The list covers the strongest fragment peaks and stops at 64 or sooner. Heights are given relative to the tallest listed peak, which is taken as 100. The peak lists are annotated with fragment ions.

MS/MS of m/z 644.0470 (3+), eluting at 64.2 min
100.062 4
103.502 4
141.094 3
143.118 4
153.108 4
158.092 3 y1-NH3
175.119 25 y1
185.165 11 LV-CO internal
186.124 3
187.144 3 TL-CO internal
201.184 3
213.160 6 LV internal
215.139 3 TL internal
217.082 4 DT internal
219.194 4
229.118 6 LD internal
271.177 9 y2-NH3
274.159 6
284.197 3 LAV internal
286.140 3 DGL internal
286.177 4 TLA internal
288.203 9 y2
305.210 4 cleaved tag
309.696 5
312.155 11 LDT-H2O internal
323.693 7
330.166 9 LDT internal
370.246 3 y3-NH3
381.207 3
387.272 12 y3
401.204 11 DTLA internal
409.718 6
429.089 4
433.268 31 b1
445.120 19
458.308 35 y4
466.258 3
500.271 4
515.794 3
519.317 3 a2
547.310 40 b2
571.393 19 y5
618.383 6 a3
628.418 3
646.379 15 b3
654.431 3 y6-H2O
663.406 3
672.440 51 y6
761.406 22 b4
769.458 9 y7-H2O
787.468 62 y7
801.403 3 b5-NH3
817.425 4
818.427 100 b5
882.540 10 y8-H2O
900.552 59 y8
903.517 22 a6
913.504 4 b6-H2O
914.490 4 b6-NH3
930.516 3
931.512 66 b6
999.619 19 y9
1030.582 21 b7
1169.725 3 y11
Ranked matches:
1) (+304.21)-QNVDGLVLDTLAVIR (prob. 99%)
PTMs: an iTRAQ 8-plex tag on the N-terminus
Formula: C78[13C]7H148N23[15N]O26
Theoretical neutral mass: 1929.1202 Da
Error: -0.5 ppm
Matched intensity: 88%
Bonds covered: 14 of 14
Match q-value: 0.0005
Protein match: Ring finger and SPRY domain containing 1 (Rspry1, A0A0G2K1G4)
Measured neutral mass: 1929.119 Da
Stretches of unproven order: none

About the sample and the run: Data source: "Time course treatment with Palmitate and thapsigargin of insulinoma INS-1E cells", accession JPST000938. The sample is from Rattus rattus. Sample conditions: material: INS-1E insulinoma cells; strain: INS-1E. Protease for the digest: trypsin. For these measurements the instrument was LTQ Orbitrap Velos and fragmentation was done by HCD.